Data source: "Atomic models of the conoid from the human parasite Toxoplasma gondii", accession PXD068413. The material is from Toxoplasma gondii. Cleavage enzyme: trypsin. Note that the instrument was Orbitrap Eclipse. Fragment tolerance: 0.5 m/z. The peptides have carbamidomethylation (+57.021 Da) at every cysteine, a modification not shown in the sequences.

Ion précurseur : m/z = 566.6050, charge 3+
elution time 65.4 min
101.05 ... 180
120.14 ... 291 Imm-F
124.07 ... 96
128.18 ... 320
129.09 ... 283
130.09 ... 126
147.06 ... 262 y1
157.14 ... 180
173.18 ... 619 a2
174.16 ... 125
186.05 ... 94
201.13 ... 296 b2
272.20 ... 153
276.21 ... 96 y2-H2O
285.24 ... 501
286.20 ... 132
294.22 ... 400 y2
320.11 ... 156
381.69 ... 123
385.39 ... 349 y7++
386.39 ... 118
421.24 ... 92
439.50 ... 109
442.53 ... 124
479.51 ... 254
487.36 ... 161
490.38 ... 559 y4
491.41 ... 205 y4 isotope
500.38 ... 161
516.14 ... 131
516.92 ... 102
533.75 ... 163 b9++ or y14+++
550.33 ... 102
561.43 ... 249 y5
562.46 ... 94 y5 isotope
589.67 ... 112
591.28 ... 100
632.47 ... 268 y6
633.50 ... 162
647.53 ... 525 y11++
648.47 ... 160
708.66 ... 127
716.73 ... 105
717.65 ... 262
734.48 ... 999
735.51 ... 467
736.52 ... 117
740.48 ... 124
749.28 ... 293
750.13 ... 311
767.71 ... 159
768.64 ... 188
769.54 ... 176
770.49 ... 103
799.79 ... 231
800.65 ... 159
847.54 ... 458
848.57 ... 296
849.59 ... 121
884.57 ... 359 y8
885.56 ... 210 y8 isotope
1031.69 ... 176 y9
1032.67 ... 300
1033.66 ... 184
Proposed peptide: VTGM(ox)DFFN(deam)HAAPVFK - 98%
PTMs: oxidation on M4 and deamidation on N8
Elemental formula: C79H112N18O22S
Monoisotopic mass: 1696.7919 Da
Precursor error: +0.7 ppm
Explained intensity: 35%
Bonds covered: 10 of 14
Source protein: Dense granule protein GRA12 (GRA12, S8GHD8)
Position in protein: 333-347
Measured neutral mass: 1696.793 Da